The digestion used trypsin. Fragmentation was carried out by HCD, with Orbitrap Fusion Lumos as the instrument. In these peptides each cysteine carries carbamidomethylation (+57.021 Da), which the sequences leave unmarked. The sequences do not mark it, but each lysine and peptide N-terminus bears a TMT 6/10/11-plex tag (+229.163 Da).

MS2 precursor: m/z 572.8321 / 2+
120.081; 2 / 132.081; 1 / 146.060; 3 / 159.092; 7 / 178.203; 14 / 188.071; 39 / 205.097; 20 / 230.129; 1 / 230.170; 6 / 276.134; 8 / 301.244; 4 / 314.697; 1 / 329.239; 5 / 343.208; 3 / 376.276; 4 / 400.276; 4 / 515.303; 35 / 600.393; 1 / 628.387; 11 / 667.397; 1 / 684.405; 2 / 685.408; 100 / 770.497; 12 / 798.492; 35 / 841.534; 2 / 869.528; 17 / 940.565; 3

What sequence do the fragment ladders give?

Given a precursor m/z of 572.8321 and a charge of 2+, the neutral mass equals 1143.650 Da.

b ladder from the N-terminus, baseline proton = 1.007:
b1 329.239: +328.232 = V with the terminal +229.16
b2 400.276: +71.037 = A
b3 515.303: +115.027 = D
b4 628.387: +113.084 = L/I
b5 685.408: +57.021 = G
b6 798.492: +113.084 = L/I
b7 869.528: +71.036 = A
b8 940.565: +71.037 = A
Going from the last b ion to the whole peptide (MH+ minus water): 186.08 = W

Peptide match VADIGLAAW; calc. mass 1143.649 Da. Note that the steps do not separate L from I.

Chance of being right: 99%
Peak assignments: 685.408 -> b5, 515.303 -> b3, 798.492 -> b6, 205.097 -> y1, 869.528 -> b7, 770.497 -> a6, 628.387 -> b4, 276.134 -> y2, 159.092 -> immonium W, 230.170 -> tag ion, 329.239 -> b1, 400.276 -> b2, 301.244 -> a1, 940.565 -> b8, 841.534 -> a7, 600.393 -> a4, 667.397 -> b5-H2O